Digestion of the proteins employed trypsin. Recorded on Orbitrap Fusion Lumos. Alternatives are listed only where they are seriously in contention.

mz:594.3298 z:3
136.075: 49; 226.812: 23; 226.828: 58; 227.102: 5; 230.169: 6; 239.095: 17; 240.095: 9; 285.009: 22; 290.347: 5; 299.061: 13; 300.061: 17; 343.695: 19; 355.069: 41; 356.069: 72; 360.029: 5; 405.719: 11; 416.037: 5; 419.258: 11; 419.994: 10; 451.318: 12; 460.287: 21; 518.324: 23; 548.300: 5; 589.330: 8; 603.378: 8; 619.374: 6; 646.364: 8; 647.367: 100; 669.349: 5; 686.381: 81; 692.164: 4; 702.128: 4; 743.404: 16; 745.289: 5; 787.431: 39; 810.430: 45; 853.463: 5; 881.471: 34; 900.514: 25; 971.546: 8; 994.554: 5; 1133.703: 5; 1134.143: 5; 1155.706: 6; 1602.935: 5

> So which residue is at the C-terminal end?
Arginine, symbol R.

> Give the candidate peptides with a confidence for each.
[+304.2071]-GGVEYAITPEIATR (firm, 99%)

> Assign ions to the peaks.
imm. Y = 136.075; internal-PE = 227.102; y6++ = 343.695; b2+ = 419.258; y4+ = 460.287; b3+ = 518.324; y5+ = 589.330; a4+ = 619.374; b4+ = 647.367; y6-NH3+ = 669.349; y6+ = 686.381; y7+ = 787.431; b5+ = 810.430; b6+ = 881.471; y8+ = 900.514; y9+ = 971.546; b7+ = 994.554

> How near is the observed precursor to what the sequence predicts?
Error -0.9 ppm vs. calculated m/z 594.3303.

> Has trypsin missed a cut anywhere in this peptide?
Zero.